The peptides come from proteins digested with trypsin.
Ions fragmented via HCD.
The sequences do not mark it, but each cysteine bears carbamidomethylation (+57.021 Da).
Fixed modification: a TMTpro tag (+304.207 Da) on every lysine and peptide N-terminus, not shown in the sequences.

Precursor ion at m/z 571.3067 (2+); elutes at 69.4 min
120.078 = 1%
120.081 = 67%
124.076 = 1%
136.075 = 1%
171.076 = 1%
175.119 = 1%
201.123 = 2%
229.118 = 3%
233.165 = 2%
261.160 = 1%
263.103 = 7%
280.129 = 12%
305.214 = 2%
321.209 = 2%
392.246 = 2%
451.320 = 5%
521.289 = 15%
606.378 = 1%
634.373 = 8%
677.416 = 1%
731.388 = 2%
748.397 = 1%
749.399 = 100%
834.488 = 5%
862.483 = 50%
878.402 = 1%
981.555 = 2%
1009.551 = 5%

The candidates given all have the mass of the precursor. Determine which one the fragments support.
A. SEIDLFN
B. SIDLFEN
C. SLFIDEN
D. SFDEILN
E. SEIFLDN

SEIDLFN (A).

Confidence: 0.99
Peaks accounted for:
ion	m/z
b4	749.399
imm F	120.081
b5	862.483
b2	521.289
y2	280.129
b3	634.373
y2-NH3	263.103
a5	834.488
b6	1009.551
int(ID)	229.118
b1	392.246
a6	981.555
int(ID-CO)	201.123
b4-H2O	731.388
tag ion	305.214
int(LF-CO)	233.165
int(LF)	261.160
a3	606.378